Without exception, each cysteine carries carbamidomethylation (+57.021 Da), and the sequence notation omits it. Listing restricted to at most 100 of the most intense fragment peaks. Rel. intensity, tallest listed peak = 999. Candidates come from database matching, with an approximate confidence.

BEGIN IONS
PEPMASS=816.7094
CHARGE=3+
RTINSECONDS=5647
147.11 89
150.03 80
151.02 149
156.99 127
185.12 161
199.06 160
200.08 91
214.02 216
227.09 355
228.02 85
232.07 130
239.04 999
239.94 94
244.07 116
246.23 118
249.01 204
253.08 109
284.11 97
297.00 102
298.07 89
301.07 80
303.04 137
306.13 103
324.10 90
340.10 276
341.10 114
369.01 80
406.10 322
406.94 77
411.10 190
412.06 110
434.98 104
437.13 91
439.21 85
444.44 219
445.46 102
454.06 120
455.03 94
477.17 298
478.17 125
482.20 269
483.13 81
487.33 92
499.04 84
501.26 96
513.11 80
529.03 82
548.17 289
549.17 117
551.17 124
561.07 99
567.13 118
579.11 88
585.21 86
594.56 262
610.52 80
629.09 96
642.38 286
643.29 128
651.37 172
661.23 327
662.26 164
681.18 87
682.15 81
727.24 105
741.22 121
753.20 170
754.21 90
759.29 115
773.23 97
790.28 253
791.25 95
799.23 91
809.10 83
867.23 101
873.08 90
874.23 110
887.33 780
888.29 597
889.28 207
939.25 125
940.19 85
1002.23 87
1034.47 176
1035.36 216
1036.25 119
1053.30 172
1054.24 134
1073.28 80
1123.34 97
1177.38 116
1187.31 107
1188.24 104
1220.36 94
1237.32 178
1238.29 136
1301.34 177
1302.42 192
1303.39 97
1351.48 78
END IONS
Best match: TM[Oxidation]GEWHDQADNIFPELAACVK
Estimated probability: 99%
Molecular formula: C106H158N28O35S2; Calculated mass: 2447.0886 Da; Intensity explained: 33%; Cleavages seen: 14 of 20; Order taken from the database: T1-M2, G3-E4, W5-D7, A9-D10, C19-V20
Labelled peaks: 147.11 y1, 406.10 y3, 477.17 y4, 239.04 y4²⁺, 548.17 y5, 661.23 y6, 790.28 y7, 887.33 y8, 1034.47 y9, 249.01 b2, 434.98 b4, 437.13 b7²⁺, 501.26 b8²⁺, 1187.31 b10, 1301.34 b11, 651.37 b11²⁺, 406.94 y3 M+1, 478.17 y4 M+1, 549.17 y5 M+1, 662.26 y6 M+1, 791.25 y7 M+1

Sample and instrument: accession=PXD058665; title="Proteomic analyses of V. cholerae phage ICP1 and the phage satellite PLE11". Species listed for the study: Vibrio cholerae O1 biovar El Tor str. N16961 and Vibrio phage ICP1_2006_E. Virions purified by micellar extraction, centrifugation and gel filtration; pooled fractions run on SDS-PAGE, lanes cut and trypsin digested in gel; nanoLC C18 140-min gradient, Orbitrap Fusion Lumos data-dependent top-20 MS/MS; PEAKS search. Conditions of this sample: strain: ICP1_2006_Dha_E deltaCRISPR deltacas2-3; material: purified ICP1 virions; genotype: PLE-negative host; treatment: infection with ICP1_2006_Dha_E deltaCRISPR deltacas2-3 at MOI 2.5. Protein digestion was performed with trypsin. Instrument used: Orbitrap Fusion Lumos. Fragmentation used: HCD. Fragments were measured at unit resolution, so match them within 0.5 m/z.